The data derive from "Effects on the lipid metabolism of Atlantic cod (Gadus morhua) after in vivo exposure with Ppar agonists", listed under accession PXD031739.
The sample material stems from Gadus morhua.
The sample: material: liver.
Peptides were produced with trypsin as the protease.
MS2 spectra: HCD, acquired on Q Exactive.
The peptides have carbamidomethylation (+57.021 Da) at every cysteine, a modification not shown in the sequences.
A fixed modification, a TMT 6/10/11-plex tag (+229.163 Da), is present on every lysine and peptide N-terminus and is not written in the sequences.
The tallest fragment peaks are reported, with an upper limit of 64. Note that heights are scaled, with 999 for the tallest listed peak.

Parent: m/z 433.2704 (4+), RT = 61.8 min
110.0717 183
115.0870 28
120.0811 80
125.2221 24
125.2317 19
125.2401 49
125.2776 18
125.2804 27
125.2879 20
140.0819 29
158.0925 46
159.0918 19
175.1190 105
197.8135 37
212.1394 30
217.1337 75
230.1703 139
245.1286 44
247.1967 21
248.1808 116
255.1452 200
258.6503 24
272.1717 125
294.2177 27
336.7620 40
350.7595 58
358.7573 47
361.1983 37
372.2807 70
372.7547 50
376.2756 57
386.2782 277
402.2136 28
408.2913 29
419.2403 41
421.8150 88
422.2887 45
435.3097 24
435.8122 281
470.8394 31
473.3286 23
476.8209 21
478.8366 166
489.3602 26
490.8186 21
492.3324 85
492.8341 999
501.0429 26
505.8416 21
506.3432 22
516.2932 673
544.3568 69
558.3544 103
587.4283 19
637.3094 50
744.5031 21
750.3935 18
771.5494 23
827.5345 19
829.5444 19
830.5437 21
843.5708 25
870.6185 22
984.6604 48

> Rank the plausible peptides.
KLAVNMVPFPR (99%)

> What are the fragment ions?
492.8341 [b5++], 516.2932 [y4], 435.8122 [b4++], 386.2782 [b3++], 255.1452 [y2-NH3], 230.1703 [cleaved tag], 272.1717 [y2], 175.1190 [y1], 558.3544 [b6++], 120.0811 [immonium F], 217.1337 [internal-PF-CO], 350.7595 [b2++], 984.6604 [b5], 158.0925 [y1-NH3], 245.1286 [internal-PF], 419.2403 [y3], 402.2136 [y3-NH3], 294.2177 [b1++], 258.6503 [y4++], 771.5494 [b3], 870.6185 [b4], 587.4283 [b1]

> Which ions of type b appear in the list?
b1, b2, b3, b4, b5 and b6.

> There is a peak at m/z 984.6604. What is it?
The identity of the m/z 984.6604 peak is b5: the first 5 residues (KLAVN), charge 1+.